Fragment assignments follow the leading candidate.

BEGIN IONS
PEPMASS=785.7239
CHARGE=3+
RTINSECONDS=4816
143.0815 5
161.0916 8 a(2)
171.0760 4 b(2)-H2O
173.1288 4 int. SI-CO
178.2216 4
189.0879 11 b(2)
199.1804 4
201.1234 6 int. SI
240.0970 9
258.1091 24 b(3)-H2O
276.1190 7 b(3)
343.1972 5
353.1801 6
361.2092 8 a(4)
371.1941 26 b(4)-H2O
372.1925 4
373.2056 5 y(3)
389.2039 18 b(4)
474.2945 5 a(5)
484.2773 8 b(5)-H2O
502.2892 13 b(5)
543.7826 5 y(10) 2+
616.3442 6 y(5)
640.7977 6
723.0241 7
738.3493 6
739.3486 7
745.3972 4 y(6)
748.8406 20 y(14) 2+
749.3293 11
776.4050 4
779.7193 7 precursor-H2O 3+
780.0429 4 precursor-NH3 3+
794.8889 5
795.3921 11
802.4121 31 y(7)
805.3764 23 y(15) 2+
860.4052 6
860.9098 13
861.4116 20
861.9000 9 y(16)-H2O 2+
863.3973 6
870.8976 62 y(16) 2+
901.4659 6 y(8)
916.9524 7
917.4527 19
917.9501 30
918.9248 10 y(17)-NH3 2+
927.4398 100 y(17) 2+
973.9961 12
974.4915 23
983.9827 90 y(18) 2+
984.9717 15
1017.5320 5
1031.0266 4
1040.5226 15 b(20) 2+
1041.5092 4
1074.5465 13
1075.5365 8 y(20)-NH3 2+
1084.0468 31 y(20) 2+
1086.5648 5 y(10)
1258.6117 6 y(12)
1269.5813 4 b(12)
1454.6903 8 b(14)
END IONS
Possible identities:
* STSIIIMLTDGDANVGESRPEK plus a sodium ion in place of a proton (+21.982 Da), site not determined (probable)
Observed mass: 2354.150 Da

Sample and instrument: The peptides result from digestion with trypsin. Mass spectrometer Orbitrap Fusion Lumos, fragmentation HCD.